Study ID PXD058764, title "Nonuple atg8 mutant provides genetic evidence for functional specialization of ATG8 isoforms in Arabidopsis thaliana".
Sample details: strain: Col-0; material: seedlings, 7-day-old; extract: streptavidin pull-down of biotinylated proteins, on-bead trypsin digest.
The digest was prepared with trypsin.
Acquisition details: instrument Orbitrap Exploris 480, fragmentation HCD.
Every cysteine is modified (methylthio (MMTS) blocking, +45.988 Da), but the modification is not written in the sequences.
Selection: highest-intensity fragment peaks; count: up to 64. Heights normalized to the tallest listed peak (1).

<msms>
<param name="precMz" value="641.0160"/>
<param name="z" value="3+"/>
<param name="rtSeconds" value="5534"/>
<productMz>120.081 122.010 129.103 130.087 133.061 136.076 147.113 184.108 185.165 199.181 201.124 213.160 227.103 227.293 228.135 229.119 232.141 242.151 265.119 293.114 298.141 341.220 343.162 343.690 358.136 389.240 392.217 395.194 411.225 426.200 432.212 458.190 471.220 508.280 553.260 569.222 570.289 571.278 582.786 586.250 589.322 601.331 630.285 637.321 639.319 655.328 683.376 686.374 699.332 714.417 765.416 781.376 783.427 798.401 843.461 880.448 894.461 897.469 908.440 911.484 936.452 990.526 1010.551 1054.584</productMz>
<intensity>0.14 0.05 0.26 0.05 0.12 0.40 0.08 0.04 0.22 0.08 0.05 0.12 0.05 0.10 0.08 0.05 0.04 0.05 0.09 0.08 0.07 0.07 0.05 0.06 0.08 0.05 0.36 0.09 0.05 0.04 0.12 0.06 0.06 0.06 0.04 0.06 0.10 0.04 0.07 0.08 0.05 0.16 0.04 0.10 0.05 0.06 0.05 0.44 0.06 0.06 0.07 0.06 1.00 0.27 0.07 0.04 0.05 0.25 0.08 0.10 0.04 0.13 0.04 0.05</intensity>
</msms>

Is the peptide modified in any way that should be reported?
No, none.

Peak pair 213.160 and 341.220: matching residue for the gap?
The gap is 128.060, which matches glutamine (Q), residue mass 128.059.

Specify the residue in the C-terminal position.
Lysine (K)

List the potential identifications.
VLQNDIDLLNPPAELEK - 99%

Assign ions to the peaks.
147.113 y1; 389.240 y3; 589.322 y5; 686.374 y6; 343.690 y6²⁺; 783.427 y7; 392.217 y7²⁺; 897.469 y8; 1010.551 y9; 213.160 b2; 341.220 b3; 570.289 b5; 683.376 b6; 798.401 b7; 911.484 b8; 129.103 y1-H2O; 130.087 y1-NH3; 765.416 y7-H2O; 880.448 y8-NH3; 553.260 b5-NH3; 781.376 b7-NH3; 894.461 b8-NH3; 185.165 a2; 201.124 internal DI-CO; 228.135 internal LN; 229.119 internal DI; 242.151 internal LQ; 298.141 internal PAE; 343.162 internal NDI; 358.136 internal QND; 395.194 internal PPAE; 411.225 internal PAEL; 458.190 internal NDID; 471.220 internal LQND; 508.280 internal PPAEL; 637.321 internal PPAELE

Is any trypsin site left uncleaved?
Count: 0.

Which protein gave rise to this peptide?
Small ribosomal subunit protein eS27z (RPS27A, O64650), residues 2 to 18; it is shared, with other genes numbering 4.

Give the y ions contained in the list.
y1, y3, y5, y6, y7, y8 and y9.

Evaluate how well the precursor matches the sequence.
Computed m/z 641.0141, giving +3.0 ppm error.